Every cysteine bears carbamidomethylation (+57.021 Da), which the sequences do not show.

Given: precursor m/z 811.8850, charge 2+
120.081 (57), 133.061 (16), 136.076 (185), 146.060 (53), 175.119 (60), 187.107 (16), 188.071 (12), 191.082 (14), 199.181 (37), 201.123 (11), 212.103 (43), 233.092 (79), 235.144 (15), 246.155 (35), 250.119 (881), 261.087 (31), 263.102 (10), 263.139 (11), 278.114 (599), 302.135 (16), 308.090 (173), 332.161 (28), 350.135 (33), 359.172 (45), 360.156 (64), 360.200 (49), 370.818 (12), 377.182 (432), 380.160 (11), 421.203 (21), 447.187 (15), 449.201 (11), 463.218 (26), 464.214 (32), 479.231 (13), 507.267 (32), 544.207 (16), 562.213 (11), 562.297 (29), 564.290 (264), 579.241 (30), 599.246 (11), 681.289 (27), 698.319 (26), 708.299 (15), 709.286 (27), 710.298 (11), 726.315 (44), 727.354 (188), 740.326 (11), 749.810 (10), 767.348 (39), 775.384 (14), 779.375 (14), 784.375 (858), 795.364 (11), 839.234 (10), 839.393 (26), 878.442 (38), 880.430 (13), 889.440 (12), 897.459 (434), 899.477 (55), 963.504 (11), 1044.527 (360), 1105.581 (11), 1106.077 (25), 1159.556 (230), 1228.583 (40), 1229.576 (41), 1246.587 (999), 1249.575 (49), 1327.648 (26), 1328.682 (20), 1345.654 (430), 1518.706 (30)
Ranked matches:
* NYVSDFLGYGFNAR: very high
Elemental formula: C75H103N19O22
Theoretical neutral mass: 1621.7525 Da
Explained intensity: 88%
Cleavages seen: 12 of 13
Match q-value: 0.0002
Protein match: Putative vitellogenin-2 (A0A4D5RIF2)
Location: 980-993
Organism: Ixodes scapularis
Observed mass: 1621.755 Da
Residues the ladder does not order: N1-Y2
What each peak is:
| m/z | ion |
|---|---|
| 1246.587 | y11 |
| 250.119 | a2 |
| 784.375 | y7 |
| 278.114 | b2 |
| 897.459 | y8 |
| 377.182 | b3 |
| 1345.654 | y12 |
| 1044.527 | y9 |
| 564.290 | y5 |
| 1159.556 | y10 |
| 727.354 | y6 |
| 136.076 | imm(Y) |
| 360.156 | b3-17 |
| 175.119 | y1 |
| 120.081 | imm(F) |
| 360.200 | y3 |
| 359.172 | b3-18 |
| 726.315 | b6 |
| 1229.576 | y11-18 13C |
| 1228.583 | y11-18 |
| 767.348 | y7-17 |
| 246.155 | y2 |
| 350.135 | int SDF |
| 507.267 | y4 |
| 464.214 | b4 |
| 261.087 | b2-17 |
| 579.241 | b5 |
| 709.286 | b6-17 |
| 698.319 | a6 |
| 1327.648 | y12-18 |
| 839.393 | b7 |
| 463.218 | int SDFL |
| 302.135 | int VSD |
| 187.107 | int VS |
| 235.144 | int YV-28 |
| 447.187 | b4-17 |
| 708.299 | b6-18 |
| 880.430 | y8-17 |
| 562.213 | b5-17 |
| 449.201 | int VSDF |
| 263.139 | int YV |
| 263.102 | int DF |

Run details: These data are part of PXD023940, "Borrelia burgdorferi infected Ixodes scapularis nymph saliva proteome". The digestion used trypsin. Acquisition was done on Q Exactive.